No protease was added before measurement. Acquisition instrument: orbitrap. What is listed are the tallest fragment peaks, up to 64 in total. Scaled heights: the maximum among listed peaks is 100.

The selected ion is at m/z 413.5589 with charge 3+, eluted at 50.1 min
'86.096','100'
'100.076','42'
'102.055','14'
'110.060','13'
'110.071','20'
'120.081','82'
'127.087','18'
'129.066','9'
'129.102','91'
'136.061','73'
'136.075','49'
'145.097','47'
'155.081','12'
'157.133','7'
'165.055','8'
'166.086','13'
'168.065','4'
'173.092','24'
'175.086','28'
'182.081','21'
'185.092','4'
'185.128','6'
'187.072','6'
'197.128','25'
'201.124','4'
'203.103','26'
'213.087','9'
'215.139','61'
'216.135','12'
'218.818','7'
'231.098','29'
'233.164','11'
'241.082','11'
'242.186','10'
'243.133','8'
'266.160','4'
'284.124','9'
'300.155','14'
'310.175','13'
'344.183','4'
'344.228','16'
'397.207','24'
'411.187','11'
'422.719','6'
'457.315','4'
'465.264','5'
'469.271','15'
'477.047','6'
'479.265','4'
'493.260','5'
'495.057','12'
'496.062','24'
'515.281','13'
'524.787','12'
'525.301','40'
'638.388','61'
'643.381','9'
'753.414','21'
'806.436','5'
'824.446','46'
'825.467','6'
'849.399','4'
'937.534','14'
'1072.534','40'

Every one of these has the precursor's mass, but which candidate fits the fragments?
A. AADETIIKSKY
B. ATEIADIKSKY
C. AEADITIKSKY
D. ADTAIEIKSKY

Answer: B, ATEIADIKSKY.

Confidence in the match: near certain
Interpreted peaks:
y_1	182.081
y_2	310.175
y_3	397.207
y_4	525.301
y_5	638.388
y_6	753.414
y_7	824.446
y_8	937.534
y_8 2+	469.271
b_2	173.092
y_7-H2O	806.436
y_9-H2O 2+	524.787
b_2-H2O	155.081
b_3-H2O	284.124
a_2	145.097
internal IAD	300.155
internal TEI	344.183
internal KSK	344.228
internal IKSK	457.315
L/I immonium	86.096
E immonium	102.055
Y immonium	136.075